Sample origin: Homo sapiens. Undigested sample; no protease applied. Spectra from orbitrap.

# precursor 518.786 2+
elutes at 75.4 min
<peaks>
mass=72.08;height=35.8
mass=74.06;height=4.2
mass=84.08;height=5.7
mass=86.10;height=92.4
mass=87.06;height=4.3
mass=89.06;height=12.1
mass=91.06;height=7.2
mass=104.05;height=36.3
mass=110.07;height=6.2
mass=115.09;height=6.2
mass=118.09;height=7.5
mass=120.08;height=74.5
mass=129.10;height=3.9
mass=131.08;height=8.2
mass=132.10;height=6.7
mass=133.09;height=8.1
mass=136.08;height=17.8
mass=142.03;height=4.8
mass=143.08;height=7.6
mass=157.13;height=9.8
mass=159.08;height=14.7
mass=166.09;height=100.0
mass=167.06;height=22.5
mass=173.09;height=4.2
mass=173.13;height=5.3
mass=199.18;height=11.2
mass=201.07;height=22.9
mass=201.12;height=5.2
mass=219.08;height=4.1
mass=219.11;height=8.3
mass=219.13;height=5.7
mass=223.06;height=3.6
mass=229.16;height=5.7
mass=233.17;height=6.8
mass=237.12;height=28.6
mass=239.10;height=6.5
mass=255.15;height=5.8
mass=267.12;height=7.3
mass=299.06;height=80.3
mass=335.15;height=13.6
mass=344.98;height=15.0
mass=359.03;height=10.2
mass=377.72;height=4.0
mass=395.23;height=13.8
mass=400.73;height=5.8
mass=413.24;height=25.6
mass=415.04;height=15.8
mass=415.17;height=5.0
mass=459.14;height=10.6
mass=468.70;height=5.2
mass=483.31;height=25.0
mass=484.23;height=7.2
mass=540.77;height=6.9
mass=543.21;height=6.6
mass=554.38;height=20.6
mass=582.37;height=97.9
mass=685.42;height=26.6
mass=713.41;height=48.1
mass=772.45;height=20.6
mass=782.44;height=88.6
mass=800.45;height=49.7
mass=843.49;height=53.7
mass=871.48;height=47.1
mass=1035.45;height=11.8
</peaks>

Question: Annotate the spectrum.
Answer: y1+ (166.09), y2+ (237.12), b5+ (483.31), b6+ (582.37), b7+ (713.41), b8+ (800.45), b8++ (400.73), b9+ (871.48), y2-H2O+ (219.11), b8-H2O+ (782.44), a6+ (554.38), a7+ (685.42), a8+ (772.45), a9+ (843.49), internal-SA-CO (131.08), internal-SA (159.08), internal-MS-H2O (201.07), internal-MS (219.08), imm V (72.08), imm L/I (86.10), imm M (104.05), imm F (120.08)

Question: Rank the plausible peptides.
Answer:
1. RVLGGVMSAF | confident, 99%

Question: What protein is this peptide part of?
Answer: Apolipoprotein L6 (APOL6, Q9BWW8), residues 234 to 243.